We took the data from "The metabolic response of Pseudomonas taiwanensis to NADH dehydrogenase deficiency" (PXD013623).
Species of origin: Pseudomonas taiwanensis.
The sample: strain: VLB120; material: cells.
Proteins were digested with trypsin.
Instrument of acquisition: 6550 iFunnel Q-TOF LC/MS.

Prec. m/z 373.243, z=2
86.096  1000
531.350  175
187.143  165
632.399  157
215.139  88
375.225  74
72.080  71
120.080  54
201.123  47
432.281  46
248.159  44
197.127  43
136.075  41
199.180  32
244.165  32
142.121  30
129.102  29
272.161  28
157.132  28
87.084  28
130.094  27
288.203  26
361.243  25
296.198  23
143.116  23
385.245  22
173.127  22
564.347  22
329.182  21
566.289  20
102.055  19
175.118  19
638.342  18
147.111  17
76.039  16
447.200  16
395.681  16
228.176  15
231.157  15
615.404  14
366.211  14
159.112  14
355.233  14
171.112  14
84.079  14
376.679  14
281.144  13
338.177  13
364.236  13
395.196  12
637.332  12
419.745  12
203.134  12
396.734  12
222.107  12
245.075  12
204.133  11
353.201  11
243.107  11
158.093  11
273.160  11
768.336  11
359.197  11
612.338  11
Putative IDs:
* ITVAITK | high
Modified residues: none
Chemical formula: C34H64N8O10
Calculated monoisotopic mass: 744.4745 Da
Matched intensity: 71%
Bond coverage: 6 of 6
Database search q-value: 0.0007
Neutral mass: 744.471 Da
Residues whose order the peaks leave open: none
Peaks accounted for: 72.080 -> imm V | 84.079 -> imm K-NH3 | 86.096 -> imm L/I | 129.102 -> y1-H2O+ | 143.116 -> int(VA-CO) | 147.111 -> y1+ | 171.112 -> int(VA) | 173.127 -> int(TV-CO) | 187.143 -> a2+ | 197.127 -> b2-H2O+ | 201.123 -> int(TV) | 215.139 -> b2+ | 248.159 -> y2+ | 272.161 -> int(TVA) | 296.198 -> b3-H2O+ | 361.243 -> y3+ | 364.236 -> p-H2O++ | 385.245 -> b4+ | 432.281 -> y4+ | 531.350 -> y5+ | 632.399 -> y6+